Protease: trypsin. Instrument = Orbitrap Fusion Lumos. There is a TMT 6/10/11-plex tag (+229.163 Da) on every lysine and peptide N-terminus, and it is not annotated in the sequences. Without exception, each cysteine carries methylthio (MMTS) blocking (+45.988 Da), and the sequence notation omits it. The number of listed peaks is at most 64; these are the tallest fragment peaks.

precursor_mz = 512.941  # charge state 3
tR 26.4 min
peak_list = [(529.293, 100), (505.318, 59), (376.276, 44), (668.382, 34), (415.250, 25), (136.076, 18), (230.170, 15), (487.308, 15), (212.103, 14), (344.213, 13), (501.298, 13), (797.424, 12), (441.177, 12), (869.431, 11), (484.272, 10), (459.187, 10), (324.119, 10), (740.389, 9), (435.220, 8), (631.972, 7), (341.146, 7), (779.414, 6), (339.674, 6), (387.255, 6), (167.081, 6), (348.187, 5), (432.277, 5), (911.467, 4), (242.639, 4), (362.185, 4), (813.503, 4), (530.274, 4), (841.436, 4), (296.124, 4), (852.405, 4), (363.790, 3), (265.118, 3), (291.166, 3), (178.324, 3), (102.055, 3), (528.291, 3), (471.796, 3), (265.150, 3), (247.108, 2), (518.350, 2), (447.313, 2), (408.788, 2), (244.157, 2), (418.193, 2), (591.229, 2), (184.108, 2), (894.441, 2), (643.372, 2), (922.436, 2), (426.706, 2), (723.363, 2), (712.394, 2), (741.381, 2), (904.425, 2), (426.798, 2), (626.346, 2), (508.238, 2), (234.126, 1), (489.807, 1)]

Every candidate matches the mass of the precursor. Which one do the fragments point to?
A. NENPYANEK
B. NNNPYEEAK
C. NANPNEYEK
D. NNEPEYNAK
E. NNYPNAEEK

C fits best. b and y ion matches: 3 for A, 3 for B, 11 for C, 3 for D and 3 for E.

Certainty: 99%
Identified fragments:
102.06 E immonium
136.08 Y immonium
184.11 int NP-CO
212.10 int NP
230.17 cleaved tag
244.16 y2-H2O++
341.15 int PNE
344.21 b1
376.28 y1
387.26 a2
415.25 b2
487.31 y2-H2O
501.30 a3
505.32 y2
529.29 b3
626.35 b4
668.38 y3
712.39 a5
723.36 b5-NH3
740.39 b5
779.41 y4-H2O
797.42 y4
841.44 a6
852.41 b6-NH3
869.43 b6
894.44 y5-NH3
911.47 y5